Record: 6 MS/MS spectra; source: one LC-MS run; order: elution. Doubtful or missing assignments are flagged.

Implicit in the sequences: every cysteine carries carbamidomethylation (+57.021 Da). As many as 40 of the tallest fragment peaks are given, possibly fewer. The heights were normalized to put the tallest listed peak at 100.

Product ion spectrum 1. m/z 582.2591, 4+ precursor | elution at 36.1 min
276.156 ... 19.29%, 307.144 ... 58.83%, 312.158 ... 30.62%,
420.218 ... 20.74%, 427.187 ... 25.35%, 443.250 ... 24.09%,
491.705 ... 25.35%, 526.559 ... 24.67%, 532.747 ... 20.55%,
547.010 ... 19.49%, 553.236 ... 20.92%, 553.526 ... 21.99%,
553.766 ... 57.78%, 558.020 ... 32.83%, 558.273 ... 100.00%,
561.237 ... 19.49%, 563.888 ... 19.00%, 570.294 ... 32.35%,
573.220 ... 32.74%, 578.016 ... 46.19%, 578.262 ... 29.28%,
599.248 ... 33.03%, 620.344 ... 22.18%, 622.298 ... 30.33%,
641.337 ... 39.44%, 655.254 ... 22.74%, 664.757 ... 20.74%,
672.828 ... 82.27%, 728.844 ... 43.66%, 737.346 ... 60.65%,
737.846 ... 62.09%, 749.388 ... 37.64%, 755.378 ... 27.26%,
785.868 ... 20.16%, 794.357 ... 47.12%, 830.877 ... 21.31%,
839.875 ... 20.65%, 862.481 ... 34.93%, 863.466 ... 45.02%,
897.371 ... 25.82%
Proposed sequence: RKTS[Phospho]DANETEDHLESLICK
ID confidence: favoured, 70%
Lower-ranked matches: RKT[Phospho]SDANETEDHLESLICK [outside chance, 25%]
The doubt is over which residue is modified.
Protein: Nuclear cap-binding protein subunit 1 (NCBP1, Q09161)
Identified fragments, assuming the first:
276.156 ... 19.29% unassigned, 307.144 ... 58.83% y2, 312.158 ... 30.62% unassigned,
420.218 ... 20.74% unassigned, 427.187 ... 25.35% b7^2+, 443.250 ... 24.09% int LESL,
491.705 ... 25.35% b8^2+, 526.559 ... 24.67% b13^3+, 532.747 ... 20.55% unassigned,
547.010 ... 19.49% unassigned, 553.236 ... 20.92% unassigned, 553.526 ... 21.99% unassigned,
553.766 ... 57.78% unassigned, 558.020 ... 32.83% unassigned, 558.273 ... 100.00% unassigned,
561.237 ... 19.49% unassigned, 563.888 ... 19.00% unassigned, 570.294 ... 32.35% b5-H3PO4,
573.220 ... 32.74% unassigned, 578.016 ... 46.19% precursor-NH3^4+, 578.262 ... 29.28% precursor-NH3^4+ isotope,
599.248 ... 33.03% unassigned, 620.344 ... 22.18% y5, 622.298 ... 30.33% y10^2+,
641.337 ... 39.44% b6-H3PO4, 655.254 ... 22.74% b11-H2O^2+, 664.757 ... 20.74% unassigned,
672.828 ... 82.27% y11^2+, 728.844 ... 43.66% y12-NH3^2+, 737.346 ... 60.65% y12^2+,
737.846 ... 62.09% y12^2+ isotope, 749.388 ... 37.64% y6, 755.378 ... 27.26% b7-H3PO4,
785.868 ... 20.16% y13-NH3^2+, 794.357 ... 47.12% unassigned, 830.877 ... 21.31% unassigned,
839.875 ... 20.65% unassigned, 862.481 ... 34.93% y7, 863.466 ... 45.02% unassigned,
897.371 ... 25.82% b15^2+

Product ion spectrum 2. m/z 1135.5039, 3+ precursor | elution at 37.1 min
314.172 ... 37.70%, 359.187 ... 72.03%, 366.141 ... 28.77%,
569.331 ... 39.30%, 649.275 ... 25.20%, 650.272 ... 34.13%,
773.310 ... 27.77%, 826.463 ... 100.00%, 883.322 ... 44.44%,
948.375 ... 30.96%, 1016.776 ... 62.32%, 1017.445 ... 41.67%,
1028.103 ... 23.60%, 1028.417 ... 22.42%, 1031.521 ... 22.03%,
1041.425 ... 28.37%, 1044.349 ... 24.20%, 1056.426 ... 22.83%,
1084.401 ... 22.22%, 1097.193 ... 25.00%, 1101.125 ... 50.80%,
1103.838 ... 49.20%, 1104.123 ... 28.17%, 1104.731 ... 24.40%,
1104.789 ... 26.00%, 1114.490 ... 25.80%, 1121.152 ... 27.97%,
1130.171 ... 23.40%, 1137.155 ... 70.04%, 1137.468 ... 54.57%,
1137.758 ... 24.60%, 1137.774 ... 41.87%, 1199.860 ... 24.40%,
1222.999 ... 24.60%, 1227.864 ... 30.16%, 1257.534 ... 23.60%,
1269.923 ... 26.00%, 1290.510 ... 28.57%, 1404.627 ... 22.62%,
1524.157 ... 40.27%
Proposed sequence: TVGTPIASVPGSTNTGTVPGSEKDSDS[Phospho]M[Oxidation]ETEEK
ID confidence: outside chance, 20%
Lower-ranked matches: TVGTPIASVPGSTNTGTVPGSEKDS[Phospho]DSM[Oxidation]ETEEK [outside chance, 20%]; TVGTPIASVPGSTNTGTVPGSEKDSDSM[Oxidation]ET[Phospho]EEK [outside chance, 5%]
The doubt is over which residue is modified.
Identified fragments, assuming the first:
314.172 ... 37.70% unassigned, 359.187 ... 72.03% b4, 366.141 ... 28.77% unassigned,
569.331 ... 39.30% b6, 649.275 ... 25.20% unassigned, 650.272 ... 34.13% unassigned,
773.310 ... 27.77% unassigned, 826.463 ... 100.00% b9, 883.322 ... 44.44% unassigned,
948.375 ... 30.96% unassigned, 1016.776 ... 62.32% unassigned, 1017.445 ... 41.67% unassigned,
1028.103 ... 23.60% unassigned, 1028.417 ... 22.42% unassigned, 1031.521 ... 22.03% unassigned,
1041.425 ... 28.37% unassigned, 1044.349 ... 24.20% unassigned, 1056.426 ... 22.83% unassigned,
1084.401 ... 22.22% unassigned, 1097.193 ... 25.00% unassigned, 1101.125 ... 50.80% unassigned,
1103.838 ... 49.20% unassigned, 1104.123 ... 28.17% unassigned, 1104.731 ... 24.40% unassigned,
1104.789 ... 26.00% unassigned, 1114.490 ... 25.80% unassigned, 1121.152 ... 27.97% unassigned,
1130.171 ... 23.40% unassigned, 1137.155 ... 70.04% unassigned, 1137.468 ... 54.57% unassigned,
1137.758 ... 24.60% unassigned, 1137.774 ... 41.87% unassigned, 1199.860 ... 24.40% unassigned,
1222.999 ... 24.60% unassigned, 1227.864 ... 30.16% unassigned, 1257.534 ... 23.60% unassigned,
1269.923 ... 26.00% unassigned, 1290.510 ... 28.57% unassigned, 1404.627 ... 22.62% unassigned,
1524.157 ... 40.27% unassigned

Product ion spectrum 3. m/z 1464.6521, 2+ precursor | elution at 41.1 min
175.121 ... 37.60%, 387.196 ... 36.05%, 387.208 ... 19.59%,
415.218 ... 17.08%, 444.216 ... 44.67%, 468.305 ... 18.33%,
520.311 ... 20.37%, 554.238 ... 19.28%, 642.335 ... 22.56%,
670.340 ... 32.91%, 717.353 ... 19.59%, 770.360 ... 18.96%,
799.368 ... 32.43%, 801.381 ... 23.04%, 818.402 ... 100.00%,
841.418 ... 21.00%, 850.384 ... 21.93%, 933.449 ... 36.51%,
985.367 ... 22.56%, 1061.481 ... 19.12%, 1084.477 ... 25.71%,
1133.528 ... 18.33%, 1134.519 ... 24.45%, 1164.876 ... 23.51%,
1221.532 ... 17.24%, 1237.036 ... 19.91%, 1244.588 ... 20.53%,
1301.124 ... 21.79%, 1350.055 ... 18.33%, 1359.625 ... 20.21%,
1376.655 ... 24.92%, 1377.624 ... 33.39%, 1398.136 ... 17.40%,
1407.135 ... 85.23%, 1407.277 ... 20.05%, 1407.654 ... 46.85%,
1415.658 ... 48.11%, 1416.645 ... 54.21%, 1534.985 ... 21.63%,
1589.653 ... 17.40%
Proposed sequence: SEPVKEESS[Phospho]ELEQPFAQDTSSVGPDR
ID confidence: uncertain, 40%
Lower-ranked matches: SEPVKEES[Phospho]SELEQPFAQDTSSVGPDR [outside chance, 35%]; S[Phospho]EPVKEESSELEQPFAQDTSSVGPDR [outside chance, 15%]
The doubt is over which residue is modified.
Identified fragments, assuming the first:
175.121 ... 37.60% y1, 387.196 ... 36.05% y3, 387.208 ... 19.59% unassigned,
415.218 ... 17.08% unassigned, 444.216 ... 44.67% y4, 468.305 ... 18.33% unassigned,
520.311 ... 20.37% unassigned, 554.238 ... 19.28% unassigned, 642.335 ... 22.56% unassigned,
670.340 ... 32.91% b6, 717.353 ... 19.59% y7, 770.360 ... 18.96% unassigned,
799.368 ... 32.43% b7, 801.381 ... 23.04% y8-NH3, 818.402 ... 100.00% y8,
841.418 ... 21.00% unassigned, 850.384 ... 21.93% unassigned, 933.449 ... 36.51% unassigned,
985.367 ... 22.56% unassigned, 1061.481 ... 19.12% y10, 1084.477 ... 25.71% b10-H3PO4,
1133.528 ... 18.33% unassigned, 1134.519 ... 24.45% unassigned, 1164.876 ... 23.51% unassigned,
1221.532 ... 17.24% unassigned, 1237.036 ... 19.91% unassigned, 1244.588 ... 20.53% unassigned,
1301.124 ... 21.79% unassigned, 1350.055 ... 18.33% unassigned, 1359.625 ... 20.21% y13-NH3,
1376.655 ... 24.92% y13, 1377.624 ... 33.39% unassigned, 1398.136 ... 17.40% unassigned,
1407.135 ... 85.23% unassigned, 1407.277 ... 20.05% unassigned, 1407.654 ... 46.85% unassigned,
1415.658 ... 48.11% precursor-H3PO4^2+, 1416.645 ... 54.21% unassigned, 1534.985 ... 21.63% unassigned,
1589.653 ... 17.40% unassigned

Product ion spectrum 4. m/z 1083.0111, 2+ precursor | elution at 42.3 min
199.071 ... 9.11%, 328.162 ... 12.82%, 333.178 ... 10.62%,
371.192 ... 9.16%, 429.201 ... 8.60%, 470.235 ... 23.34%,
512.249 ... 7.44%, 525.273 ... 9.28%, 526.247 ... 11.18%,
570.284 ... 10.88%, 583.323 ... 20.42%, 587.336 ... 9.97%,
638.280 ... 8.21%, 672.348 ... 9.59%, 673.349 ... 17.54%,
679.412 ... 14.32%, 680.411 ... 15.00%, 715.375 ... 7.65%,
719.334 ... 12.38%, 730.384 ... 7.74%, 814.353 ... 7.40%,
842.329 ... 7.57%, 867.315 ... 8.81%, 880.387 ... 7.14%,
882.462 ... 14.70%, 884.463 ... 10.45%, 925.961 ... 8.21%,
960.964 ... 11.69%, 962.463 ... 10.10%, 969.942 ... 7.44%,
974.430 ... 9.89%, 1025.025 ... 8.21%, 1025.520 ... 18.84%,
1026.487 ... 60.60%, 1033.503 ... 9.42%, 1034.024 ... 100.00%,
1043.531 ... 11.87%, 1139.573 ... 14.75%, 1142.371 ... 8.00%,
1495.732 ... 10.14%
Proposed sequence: KQFS[Phospho]LENVQEGEILHDAK
ID confidence: probable, 90%
Explained intensity: 40% | Protein: NEDD4-binding protein 1 (N4BP1, O75113)
Identified fragments:
199.071 ... 9.11% unassigned, 328.162 ... 12.82% unassigned, 333.178 ... 10.62% y3,
371.192 ... 9.16% unassigned, 429.201 ... 8.60% int EGEI, 470.235 ... 23.34% y4,
512.249 ... 7.44% unassigned, 525.273 ... 9.28% unassigned, 526.247 ... 11.18% unassigned,
570.284 ... 10.88% y10^2+, 583.323 ... 20.42% y5, 587.336 ... 9.97% unassigned,
638.280 ... 8.21% unassigned, 672.348 ... 9.59% unassigned, 673.349 ... 17.54% unassigned,
679.412 ... 14.32% unassigned, 680.411 ... 15.00% unassigned, 715.375 ... 7.65% b6-H3PO4,
719.334 ... 12.38% unassigned, 730.384 ... 7.74% unassigned, 814.353 ... 7.40% unassigned,
842.329 ... 7.57% unassigned, 867.315 ... 8.81% unassigned, 880.387 ... 7.14% unassigned,
882.462 ... 14.70% y8, 884.463 ... 10.45% unassigned, 925.961 ... 8.21% unassigned,
960.964 ... 11.69% b17-H3PO4^2+, 962.463 ... 10.10% unassigned, 969.942 ... 7.44% unassigned,
974.430 ... 9.89% b16^2+, 1025.025 ... 8.21% unassigned, 1025.520 ... 18.84% unassigned,
1026.487 ... 60.60% unassigned, 1033.503 ... 9.42% unassigned, 1034.024 ... 100.00% precursor-H3PO4^2+,
1043.531 ... 11.87% unassigned, 1139.573 ... 14.75% y10, 1142.371 ... 8.00% unassigned,
1495.732 ... 10.14% unassigned

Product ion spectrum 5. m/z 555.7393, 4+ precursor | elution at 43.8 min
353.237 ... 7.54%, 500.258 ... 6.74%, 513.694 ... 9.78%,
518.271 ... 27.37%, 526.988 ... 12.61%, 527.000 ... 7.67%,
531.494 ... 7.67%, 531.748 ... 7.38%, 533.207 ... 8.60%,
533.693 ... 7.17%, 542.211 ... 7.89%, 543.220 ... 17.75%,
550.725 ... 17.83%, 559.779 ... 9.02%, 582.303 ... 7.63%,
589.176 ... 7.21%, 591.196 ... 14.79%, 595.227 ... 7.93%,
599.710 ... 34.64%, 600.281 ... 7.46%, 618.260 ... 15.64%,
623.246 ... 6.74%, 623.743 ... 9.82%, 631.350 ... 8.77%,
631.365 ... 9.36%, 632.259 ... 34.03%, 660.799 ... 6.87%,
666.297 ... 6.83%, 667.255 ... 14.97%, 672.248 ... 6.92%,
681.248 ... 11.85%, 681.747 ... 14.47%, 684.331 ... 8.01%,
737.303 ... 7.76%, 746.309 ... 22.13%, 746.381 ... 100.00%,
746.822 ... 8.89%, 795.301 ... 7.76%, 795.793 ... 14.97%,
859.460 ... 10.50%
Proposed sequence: GDS[Phospho]KKDDEENYLDLFSHK
ID confidence: probable, 90%
Explained intensity: 61% | Protein: KH domain-containing, RNA-binding, signal transduction-associated protein 1 (KHDRBS1, Q07666)
Identified fragments:
353.237 ... 7.54% unassigned, 500.258 ... 6.74% y4-H2O, 513.694 ... 9.78% unassigned,
518.271 ... 27.37% y4, 526.988 ... 12.61% unassigned, 527.000 ... 7.67% unassigned,
531.494 ... 7.67% unassigned, 531.748 ... 7.38% unassigned, 533.207 ... 8.60% unassigned,
533.693 ... 7.17% b9-H2O^2+, 542.211 ... 7.89% unassigned, 543.220 ... 17.75% unassigned,
550.725 ... 17.83% b10-H3PO4^2+, 559.779 ... 9.02% y9-H2O^2+, 582.303 ... 7.63% unassigned,
589.176 ... 7.21% unassigned, 591.196 ... 14.79% b10-NH3^2+, 595.227 ... 7.93% unassigned,
599.710 ... 34.64% b10^2+, 600.281 ... 7.46% unassigned, 618.260 ... 15.64% unassigned,
623.246 ... 6.74% unassigned, 623.743 ... 9.82% unassigned, 631.350 ... 8.77% y5,
631.365 ... 9.36% unassigned, 632.259 ... 34.03% b11-H3PO4^2+, 660.799 ... 6.87% unassigned,
666.297 ... 6.83% unassigned, 667.255 ... 14.97% unassigned, 672.248 ... 6.92% b11-H2O^2+,
681.248 ... 11.85% b11^2+, 681.747 ... 14.47% b11^2+ isotope, 684.331 ... 8.01% unassigned,
737.303 ... 7.76% unassigned, 746.309 ... 22.13% b13-H3PO4^2+, 746.381 ... 100.00% y6,
746.822 ... 8.89% y12-NH3^2+, 795.301 ... 7.76% b13^2+, 795.793 ... 14.97% unassigned,
859.460 ... 10.50% y7

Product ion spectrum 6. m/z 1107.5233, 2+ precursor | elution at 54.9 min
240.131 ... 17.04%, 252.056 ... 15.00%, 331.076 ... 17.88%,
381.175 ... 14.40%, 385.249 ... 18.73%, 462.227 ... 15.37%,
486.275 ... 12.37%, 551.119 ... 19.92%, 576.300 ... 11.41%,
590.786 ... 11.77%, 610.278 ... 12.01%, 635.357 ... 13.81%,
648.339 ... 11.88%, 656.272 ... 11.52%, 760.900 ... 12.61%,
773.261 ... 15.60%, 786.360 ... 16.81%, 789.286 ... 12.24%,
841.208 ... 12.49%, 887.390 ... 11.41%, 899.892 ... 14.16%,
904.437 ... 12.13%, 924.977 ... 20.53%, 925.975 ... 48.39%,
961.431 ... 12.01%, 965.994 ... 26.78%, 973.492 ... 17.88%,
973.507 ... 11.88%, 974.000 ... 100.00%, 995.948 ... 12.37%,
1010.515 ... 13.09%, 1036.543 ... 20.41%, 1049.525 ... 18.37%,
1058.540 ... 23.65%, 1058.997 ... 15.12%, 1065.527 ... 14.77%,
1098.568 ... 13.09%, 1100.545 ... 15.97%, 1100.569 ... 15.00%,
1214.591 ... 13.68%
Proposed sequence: S[Phospho]TPPPNNLVNPVQELETER
ID confidence: favoured, 65%
Lower-ranked matches: ST[Phospho]PPPNNLVNPVQELETER [outside chance, 25%]
The doubt is over which residue is modified.
Protein: EH domain-binding protein 1 (EHBP1, Q8NDI1)
Identified fragments, assuming the first:
240.131 ... 17.04% unassigned, 252.056 ... 15.00% unassigned, 331.076 ... 17.88% unassigned,
381.175 ... 14.40% unassigned, 385.249 ... 18.73% unassigned, 462.227 ... 15.37% b5-H3PO4,
486.275 ... 12.37% unassigned, 551.119 ... 19.92% unassigned, 576.300 ... 11.41% unassigned,
590.786 ... 11.77% unassigned, 610.278 ... 12.01% unassigned, 635.357 ... 13.81% unassigned,
648.339 ... 11.88% y11-H2O^2+, 656.272 ... 11.52% unassigned, 760.900 ... 12.61% unassigned,
773.261 ... 15.60% unassigned, 786.360 ... 16.81% unassigned, 789.286 ... 12.24% unassigned,
841.208 ... 12.49% unassigned, 887.390 ... 11.41% unassigned, 899.892 ... 14.16% unassigned,
904.437 ... 12.13% y7, 924.977 ... 20.53% y16^2+, 925.975 ... 48.39% unassigned,
961.431 ... 12.01% unassigned, 965.994 ... 26.78% unassigned, 973.492 ... 17.88% unassigned,
973.507 ... 11.88% y17^2+, 974.000 ... 100.00% unassigned, 995.948 ... 12.37% unassigned,
1010.515 ... 13.09% unassigned, 1036.543 ... 20.41% unassigned, 1049.525 ... 18.37% unassigned,
1058.540 ... 23.65% precursor-H3PO4^2+, 1058.997 ... 15.12% unassigned, 1065.527 ... 14.77% unassigned,
1098.568 ... 13.09% unassigned, 1100.545 ... 15.97% unassigned, 1100.569 ... 15.00% y9,
1214.591 ... 13.68% y10

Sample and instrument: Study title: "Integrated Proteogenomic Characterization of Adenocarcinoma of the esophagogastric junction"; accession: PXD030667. The sample under study is from Homo sapiens. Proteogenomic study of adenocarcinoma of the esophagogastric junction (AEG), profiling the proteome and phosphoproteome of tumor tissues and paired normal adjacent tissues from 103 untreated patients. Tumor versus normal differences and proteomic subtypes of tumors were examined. Digested with trypsin. Acquisition was done on autoflex.